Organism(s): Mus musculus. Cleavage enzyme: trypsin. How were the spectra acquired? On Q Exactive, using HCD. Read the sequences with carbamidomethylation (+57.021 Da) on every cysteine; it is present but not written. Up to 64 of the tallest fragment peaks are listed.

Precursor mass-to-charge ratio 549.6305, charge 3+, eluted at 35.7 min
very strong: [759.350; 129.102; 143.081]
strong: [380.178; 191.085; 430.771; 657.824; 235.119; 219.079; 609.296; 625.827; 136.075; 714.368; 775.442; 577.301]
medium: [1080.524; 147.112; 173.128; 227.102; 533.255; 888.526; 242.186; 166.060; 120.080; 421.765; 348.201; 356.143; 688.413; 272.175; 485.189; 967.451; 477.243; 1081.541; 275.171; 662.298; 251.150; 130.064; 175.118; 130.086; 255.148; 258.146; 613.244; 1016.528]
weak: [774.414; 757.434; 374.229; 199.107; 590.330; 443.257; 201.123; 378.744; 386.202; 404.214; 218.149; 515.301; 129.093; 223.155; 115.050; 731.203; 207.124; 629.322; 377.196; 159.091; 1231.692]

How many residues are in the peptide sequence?
13 residues long.

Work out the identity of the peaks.
147.112 (y1); 275.171 (y2); 404.214 (y3); 533.255 (y4); 662.298 (y5); 759.350 (y6); 380.178 (y6++); 242.186 (b2); 688.413 (b5); 775.442 (b6); 888.526 (b7); 129.102 (y1-H2O); 130.086 (y1-NH3); 258.146 (y2-NH3); 386.202 (y3-H2O); 757.434 (b6-H2O); 356.143 (internal-PEE); 443.257 (internal-K(gg)SI); 477.243 (internal-FK(gg)S); 485.189 (internal-PEEE); 590.330 (internal-FK(gg)SI); 613.244 (internal-PEEEQ); 120.080 (imm(F))

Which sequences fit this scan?
1. LKGFK(gg)SIPEEEQK, probability 0.99

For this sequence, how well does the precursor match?
That is an error of +1.3 ppm, since the calculated m/z is 549.6298.

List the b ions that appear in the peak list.
b2, b5, b6 and b7.

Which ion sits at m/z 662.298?
Assignment for m/z 662.298: y5, i.e. the last 5 residues (EEEQK), charge 1+.